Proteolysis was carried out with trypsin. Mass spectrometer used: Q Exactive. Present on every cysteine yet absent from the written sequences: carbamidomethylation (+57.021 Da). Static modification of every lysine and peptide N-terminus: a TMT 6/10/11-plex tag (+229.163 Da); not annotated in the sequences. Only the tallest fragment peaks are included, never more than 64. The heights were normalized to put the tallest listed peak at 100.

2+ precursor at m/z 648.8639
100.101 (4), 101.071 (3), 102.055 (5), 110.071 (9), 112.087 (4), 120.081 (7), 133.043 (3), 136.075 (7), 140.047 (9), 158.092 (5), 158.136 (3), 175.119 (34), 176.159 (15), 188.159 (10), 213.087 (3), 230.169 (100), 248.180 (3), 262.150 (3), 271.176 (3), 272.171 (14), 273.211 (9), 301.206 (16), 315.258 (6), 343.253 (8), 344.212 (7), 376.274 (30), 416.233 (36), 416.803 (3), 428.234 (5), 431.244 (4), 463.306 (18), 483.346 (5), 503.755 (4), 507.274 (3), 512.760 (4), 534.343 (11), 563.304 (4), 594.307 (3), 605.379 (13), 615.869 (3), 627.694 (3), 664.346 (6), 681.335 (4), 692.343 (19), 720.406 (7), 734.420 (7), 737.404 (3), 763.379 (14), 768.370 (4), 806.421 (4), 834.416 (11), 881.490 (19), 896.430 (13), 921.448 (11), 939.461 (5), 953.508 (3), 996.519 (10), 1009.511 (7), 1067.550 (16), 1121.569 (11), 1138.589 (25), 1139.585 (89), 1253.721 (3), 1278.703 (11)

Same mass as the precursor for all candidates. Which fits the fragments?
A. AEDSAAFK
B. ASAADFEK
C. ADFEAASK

Answer: C

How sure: almost certain, 99%
Assignments: imm E at 102.06; imm F at 120.08; cleaved tag at 230.17; a(1) at 273.21; b(1) at 301.21; y(1) at 376.27; b(2) at 416.23; y(2) at 463.31; y(3) at 534.34; b(3) at 563.30; y(4) at 605.38; a(4) at 664.35; b(4) at 692.34; y(5) at 734.42; b(5) at 763.38; a(6) at 806.42; b(6) at 834.42; y(6) at 881.49; b(7) at 921.45; y(7) at 996.52